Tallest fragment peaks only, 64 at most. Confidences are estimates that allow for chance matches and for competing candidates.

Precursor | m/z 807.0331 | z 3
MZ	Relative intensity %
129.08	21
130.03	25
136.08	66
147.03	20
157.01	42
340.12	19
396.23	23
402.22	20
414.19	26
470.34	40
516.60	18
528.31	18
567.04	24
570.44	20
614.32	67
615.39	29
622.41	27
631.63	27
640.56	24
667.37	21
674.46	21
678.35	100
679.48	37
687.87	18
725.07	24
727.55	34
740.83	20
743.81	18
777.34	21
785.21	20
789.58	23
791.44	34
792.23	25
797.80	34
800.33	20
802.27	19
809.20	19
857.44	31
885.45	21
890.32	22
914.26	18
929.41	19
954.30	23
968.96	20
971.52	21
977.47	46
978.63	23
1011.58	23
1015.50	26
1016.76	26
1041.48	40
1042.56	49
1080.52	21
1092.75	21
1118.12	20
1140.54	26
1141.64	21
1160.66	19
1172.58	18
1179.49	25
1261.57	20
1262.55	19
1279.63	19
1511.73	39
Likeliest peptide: ANIRDN[Deamidated]GDGTYTVSYLPDM[Oxidation]SGR - fair, 65%; or AN[Deamidated]IRDNGDGTYTVSYLPDM[Oxidation]SGR - speculative, 10%
These differ only in where the modification sits.
Explained peaks (first sequence):
678.35  y6
136.08  imm(Y)
977.47  b18^2
1041.48  y9
679.48  y6 M+1
791.44  y7
857.44  b8
1140.54  y10
1015.50  b10
640.56  b12^2
396.23  y7^2
1141.64  y10 M+1
667.37  b6-H2O
570.44  b5
1261.57  b12-H2O
1262.55  b12-H2O M+1
1279.63  b12

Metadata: Sample from Homo sapiens. Sample conditions: material: endomyocardial biopsy, amyloid-rich microdissected area; clinical group: cardiac amyloidosis; extract: S-Trap tryptic digest. The protease here was trypsin. The instrument in this experiment was Orbitrap Fusion; ions were fragmented by HCD. Fragment masses are of low resolution, good to about 0.5 m/z.